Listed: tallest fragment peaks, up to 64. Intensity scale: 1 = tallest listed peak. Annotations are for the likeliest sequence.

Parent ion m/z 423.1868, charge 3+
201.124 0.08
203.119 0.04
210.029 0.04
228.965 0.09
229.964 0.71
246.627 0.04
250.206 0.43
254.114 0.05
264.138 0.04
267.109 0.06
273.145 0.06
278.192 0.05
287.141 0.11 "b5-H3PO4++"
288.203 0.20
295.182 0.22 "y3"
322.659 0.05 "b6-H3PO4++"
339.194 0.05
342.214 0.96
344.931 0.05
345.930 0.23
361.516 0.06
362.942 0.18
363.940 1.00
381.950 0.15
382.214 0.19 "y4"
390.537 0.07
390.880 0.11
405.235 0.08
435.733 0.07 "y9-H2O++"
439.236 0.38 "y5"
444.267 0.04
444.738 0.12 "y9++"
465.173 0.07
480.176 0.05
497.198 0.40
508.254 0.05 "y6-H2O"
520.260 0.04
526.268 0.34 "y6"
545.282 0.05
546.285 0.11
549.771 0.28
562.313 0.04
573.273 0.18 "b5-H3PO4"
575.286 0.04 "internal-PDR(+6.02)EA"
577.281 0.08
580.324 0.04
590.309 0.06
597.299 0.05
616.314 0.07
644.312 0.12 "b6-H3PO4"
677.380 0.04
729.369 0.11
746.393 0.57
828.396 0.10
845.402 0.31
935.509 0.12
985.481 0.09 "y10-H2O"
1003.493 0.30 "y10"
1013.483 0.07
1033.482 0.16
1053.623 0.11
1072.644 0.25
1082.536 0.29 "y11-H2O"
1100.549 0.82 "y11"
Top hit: S(+79.97)PDR(+6.02)EASGSGGR(+6.02)
Confidence: 0.99
Alternatives: n/a
Mods: phosphorylation on S1, a heavy SILAC label on R4 and a heavy SILAC label on R12
Calculated mass: 1266.5393 Da
Mass error: -0.5 ppm
Protein: NF-kappa-B-activating protein (NKAP, Q8N5F7)
Residues: 9-20
Species: Homo sapiens
Precursor neutral mass: 1266.539 Da
Order not shown by the fragments: R4-A6, G10-R12

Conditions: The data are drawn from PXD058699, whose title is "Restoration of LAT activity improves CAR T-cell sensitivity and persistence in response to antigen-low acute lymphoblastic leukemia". Taxonomy: Homo sapiens. Digested with trypsin. Instrument of acquisition: Q Exactive HF-X. Where isotope peaks gave a fragment's charge, it was converted to its singly charged m/z.